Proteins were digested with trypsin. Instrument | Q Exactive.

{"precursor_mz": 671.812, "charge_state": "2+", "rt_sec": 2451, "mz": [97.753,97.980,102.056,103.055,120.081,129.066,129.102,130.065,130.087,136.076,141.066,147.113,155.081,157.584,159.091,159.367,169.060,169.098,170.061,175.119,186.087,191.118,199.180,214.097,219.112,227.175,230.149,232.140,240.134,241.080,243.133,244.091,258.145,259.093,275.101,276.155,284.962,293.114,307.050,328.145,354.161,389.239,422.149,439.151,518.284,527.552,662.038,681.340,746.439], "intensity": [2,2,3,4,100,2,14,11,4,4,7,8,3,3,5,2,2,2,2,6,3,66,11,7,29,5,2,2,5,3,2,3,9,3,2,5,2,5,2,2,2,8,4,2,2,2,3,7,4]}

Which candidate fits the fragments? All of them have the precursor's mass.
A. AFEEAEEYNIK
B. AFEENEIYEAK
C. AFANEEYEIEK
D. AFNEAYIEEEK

It's C: AFANEEYEIEK.

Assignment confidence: near certain, 99%
Fragment matches: [(102.056, "immonium E"), (120.081, "immonium F"), (129.102, "y1-H2O"), (130.087, "y1-NH3"), (136.076, "immonium Y"), (147.113, "y1"), (186.087, "AN internal"), (191.118, "a2"), (219.112, "b2"), (241.080, "EE-H2O internal"), (243.133, "EI internal"), (244.091, "NE internal"), (258.145, "y2-H2O"), (259.093, "EE internal"), (275.101, "EY-H2O internal"), (276.155, "y2"), (293.114, "EY internal"), (389.239, "y3"), (518.284, "y4"), (681.340, "y5")]